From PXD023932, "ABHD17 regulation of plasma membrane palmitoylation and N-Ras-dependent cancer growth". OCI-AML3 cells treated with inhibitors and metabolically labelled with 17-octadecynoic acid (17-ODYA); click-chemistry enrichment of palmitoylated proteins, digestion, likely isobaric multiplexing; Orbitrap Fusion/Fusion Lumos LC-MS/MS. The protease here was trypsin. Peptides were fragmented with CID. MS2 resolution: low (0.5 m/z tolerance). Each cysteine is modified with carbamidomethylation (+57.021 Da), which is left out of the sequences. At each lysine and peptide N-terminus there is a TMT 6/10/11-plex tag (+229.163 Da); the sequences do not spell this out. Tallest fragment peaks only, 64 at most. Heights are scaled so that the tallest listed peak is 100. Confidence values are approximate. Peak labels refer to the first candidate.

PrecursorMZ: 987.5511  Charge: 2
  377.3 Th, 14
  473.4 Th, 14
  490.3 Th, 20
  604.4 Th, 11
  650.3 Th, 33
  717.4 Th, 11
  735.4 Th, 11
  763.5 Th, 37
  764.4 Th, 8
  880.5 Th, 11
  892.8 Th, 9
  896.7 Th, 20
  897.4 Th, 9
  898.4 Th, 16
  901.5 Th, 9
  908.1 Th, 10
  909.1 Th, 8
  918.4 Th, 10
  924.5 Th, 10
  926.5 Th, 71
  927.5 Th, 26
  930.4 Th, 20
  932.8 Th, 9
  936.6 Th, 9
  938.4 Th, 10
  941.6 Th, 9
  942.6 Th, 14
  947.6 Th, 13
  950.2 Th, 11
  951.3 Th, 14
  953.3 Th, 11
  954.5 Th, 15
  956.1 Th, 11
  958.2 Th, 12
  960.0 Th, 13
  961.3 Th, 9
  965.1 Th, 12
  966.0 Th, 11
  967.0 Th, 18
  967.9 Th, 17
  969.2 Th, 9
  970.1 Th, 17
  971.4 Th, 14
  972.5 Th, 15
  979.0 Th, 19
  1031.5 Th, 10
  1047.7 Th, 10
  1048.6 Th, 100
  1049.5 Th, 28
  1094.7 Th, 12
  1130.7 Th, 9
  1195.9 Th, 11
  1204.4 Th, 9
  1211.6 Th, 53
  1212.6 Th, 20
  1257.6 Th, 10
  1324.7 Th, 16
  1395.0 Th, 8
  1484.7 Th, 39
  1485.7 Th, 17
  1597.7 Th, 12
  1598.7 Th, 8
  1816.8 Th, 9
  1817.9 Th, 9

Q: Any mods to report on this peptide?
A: No, none to report.

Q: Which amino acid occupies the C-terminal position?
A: K (lysine).

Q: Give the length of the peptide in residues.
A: Length: 12 residues.

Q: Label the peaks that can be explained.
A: 604.4 y3+ +NNK | 717.4 y4+ +L | 880.5 y5+ +Y | 1048.6 y7+ +PA | 1211.6 y8+ +Y | 1324.7 y9+ +I | 1484.7 y10+ +C | 1597.7 y11+ +I | 377.3 b1+ +F | 650.3 b3+ +IC | 763.5 b4+ +I | 926.5 b5+ +Y | 1094.7 b7+ +PA | 1257.6 b8+ +Y | 1031.5 y7-NH3+ | 735.4 a4+ | 898.4 a5+ | 490.3 y2+ or b2+ | 764.4 b4+ isotope | 927.5 b5+ isotope | 1049.5 y7+ isotope | 1212.6 y8+ isotope | 1485.7 y10+ isotope

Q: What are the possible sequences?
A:
1) FICIYPAYLNNK (99%)

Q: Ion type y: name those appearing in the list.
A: y3, y4, y5, y7, y8, y9, y10 and y11.

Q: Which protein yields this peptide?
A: Signal recognition particle 19 kDa protein (SRP19, P09132), residues 15 to 26.

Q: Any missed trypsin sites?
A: Missed sites: 0.